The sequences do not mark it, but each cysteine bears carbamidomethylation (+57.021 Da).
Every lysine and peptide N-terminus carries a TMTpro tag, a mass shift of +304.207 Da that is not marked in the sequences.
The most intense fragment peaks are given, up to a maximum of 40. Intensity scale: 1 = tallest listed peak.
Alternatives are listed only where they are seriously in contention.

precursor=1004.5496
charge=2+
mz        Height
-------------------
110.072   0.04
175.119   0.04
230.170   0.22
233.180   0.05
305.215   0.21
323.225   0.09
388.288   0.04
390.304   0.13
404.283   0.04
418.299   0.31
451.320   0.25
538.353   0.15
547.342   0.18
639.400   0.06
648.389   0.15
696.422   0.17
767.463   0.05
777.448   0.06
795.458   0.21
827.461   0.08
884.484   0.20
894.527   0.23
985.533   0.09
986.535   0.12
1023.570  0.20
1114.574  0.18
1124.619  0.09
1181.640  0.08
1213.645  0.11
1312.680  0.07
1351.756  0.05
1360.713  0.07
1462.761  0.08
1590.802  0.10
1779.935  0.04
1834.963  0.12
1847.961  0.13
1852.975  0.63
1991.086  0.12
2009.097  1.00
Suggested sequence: IETFVETGMGTSK
Confidence: confident
PTMs: only the fixed ones
Formula: C76[13C]14H148N16[15N]4O28S
Theoretical neutral mass: 2007.0844 Da
Precursor error: +0.1 ppm
Intensity explained: 55%
Backbone bonds with an ion: 12 of 12
Species: Python bivittatus
Order not shown by the fragments: none
Identified fragments: 451.320 y1 +K, 538.353 y2 +S, 639.400 y3 +T, 696.422 y4 +G, 827.461 y5 +M, 884.484 y6 +G, 985.533 y7 +T, 1114.574 y8 +E, 1213.645 y9 +V, 1360.713 y10 +F, 1590.802 y12 +ET, 418.299 b1 +I, 547.342 b2 +E, 648.389 b3 +T, 795.458 b4 +F, 894.527 b5 +V, 1023.570 b6 +E, 1124.619 b7 +T, 1181.640 b8 +G, 1312.680 b9 +M, 777.448 b4-H2O, 390.304 a1, 767.463 a4, 305.215 tag ion

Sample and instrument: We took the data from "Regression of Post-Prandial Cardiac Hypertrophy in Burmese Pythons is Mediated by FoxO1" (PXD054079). The sample was obtained from Python bivittatus. Experimental condition: material: heart ventricle tissue; mixed: pooled feeding timepoints (TMT multiplex). The sample was digested using trypsin. Note that the instrument was Q Exactive HF-X. The software merged each recognised isotope cluster into one peak at charge 1.